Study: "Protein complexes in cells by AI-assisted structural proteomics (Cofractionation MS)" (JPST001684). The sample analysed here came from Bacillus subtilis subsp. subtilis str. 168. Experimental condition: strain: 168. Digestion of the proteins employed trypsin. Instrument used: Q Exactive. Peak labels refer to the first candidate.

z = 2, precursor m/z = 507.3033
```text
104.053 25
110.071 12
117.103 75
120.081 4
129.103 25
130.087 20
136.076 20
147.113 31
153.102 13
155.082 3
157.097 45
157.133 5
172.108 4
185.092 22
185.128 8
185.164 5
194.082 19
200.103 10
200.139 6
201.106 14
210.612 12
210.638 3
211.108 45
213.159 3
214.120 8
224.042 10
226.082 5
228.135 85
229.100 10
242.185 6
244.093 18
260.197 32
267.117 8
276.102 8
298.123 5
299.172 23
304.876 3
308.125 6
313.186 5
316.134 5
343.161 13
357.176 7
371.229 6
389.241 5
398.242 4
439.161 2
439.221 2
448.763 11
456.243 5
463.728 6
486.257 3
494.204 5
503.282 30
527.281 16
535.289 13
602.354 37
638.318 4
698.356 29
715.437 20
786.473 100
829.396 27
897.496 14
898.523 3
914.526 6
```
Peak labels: 147.113 is y1 +K, 260.197 is y2 +L, 389.241 is y3 +E, 503.282 is y4 +N, 602.354 is y5 +V, 715.437 is y6 +I, 786.473 is y7 +A, 914.526 is y8 +Q, 228.135 is b2 +VQ, 299.172 is b3 +A, 129.103 is y1-18, 130.087 is y1-17, 242.185 is y2-18, 371.229 is y3-18, 486.257 is y4-17, 448.763 is y8-18^2, 211.108 is b2-17, 200.139 is a2, 157.133 is internal-AI-28, 172.108 is internal-QA-28, 185.128 is internal-AI, 185.164 is internal-IV-28, 200.103 is internal-QA, 213.159 is internal-IV, 214.120 is internal-VN, 226.082 is internal-NE-18, 244.093 is internal-NE, 313.186 is internal-QAI, 343.161 is internal-VNE, 357.176 is internal-NEL, 398.242 is internal-AIVN, 456.243 is internal-IVNE
Peptide: VQAIVNELK
Confidence: almost certain, 99%
Not ruled out: none
PTMs: none; Elemental formula: C45H80N12O14; Share of listed intensity explained: 57%; Protein: Transcription termination/antitermination protein NusA (nusA, P32727); Neutral mass: 1012.592 Da; Order not fixed by the main ion series: none